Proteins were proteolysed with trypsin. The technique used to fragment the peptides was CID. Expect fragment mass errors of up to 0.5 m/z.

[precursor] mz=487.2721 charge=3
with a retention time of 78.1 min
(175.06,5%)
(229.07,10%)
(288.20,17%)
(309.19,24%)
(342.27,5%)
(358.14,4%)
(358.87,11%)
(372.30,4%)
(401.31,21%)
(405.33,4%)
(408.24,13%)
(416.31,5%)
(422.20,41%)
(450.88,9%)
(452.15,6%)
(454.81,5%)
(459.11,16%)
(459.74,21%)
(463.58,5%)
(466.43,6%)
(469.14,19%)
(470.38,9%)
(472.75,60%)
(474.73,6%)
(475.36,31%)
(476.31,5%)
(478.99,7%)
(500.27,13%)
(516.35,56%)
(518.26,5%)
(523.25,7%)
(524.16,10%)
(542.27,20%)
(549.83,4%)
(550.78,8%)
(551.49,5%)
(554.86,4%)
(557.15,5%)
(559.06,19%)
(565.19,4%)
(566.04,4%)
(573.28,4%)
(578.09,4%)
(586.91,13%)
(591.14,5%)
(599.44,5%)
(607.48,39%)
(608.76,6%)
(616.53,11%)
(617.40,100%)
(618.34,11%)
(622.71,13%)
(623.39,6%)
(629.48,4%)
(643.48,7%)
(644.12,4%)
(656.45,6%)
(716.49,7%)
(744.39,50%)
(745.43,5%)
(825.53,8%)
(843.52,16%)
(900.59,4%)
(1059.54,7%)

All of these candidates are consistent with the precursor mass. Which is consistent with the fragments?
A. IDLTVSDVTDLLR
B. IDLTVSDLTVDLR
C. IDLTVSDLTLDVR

Choice A, IDLTVSDVTDLLR. The matched b and y ions number 18 for A, 12 for B and 11 for C.

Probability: 99%
Peak annotations:
ion	m/z
y1+	175.06
y2+	288.20
y3+	401.31
y4+	516.35
y5+	617.40
y5++	309.19
y6+	716.49
y6++	358.87
y7++	416.31
y8++	459.74
y11++	616.53
b2+	229.07
b3+	342.27
b5+	542.27
b6+	629.48
b7+	744.39
b8+	843.52
b8++	422.20
b9++	472.75
b10+	1059.54
b11++	586.91
b12++	643.48
y5-H2O+	599.44
y8-H2O++	450.88
y9-H2O++	500.27
y10-H2O++	550.78
y11-H2O++	607.48
b8-H2O+	825.53
y5+ 13C	618.34
b7+ 13C	745.43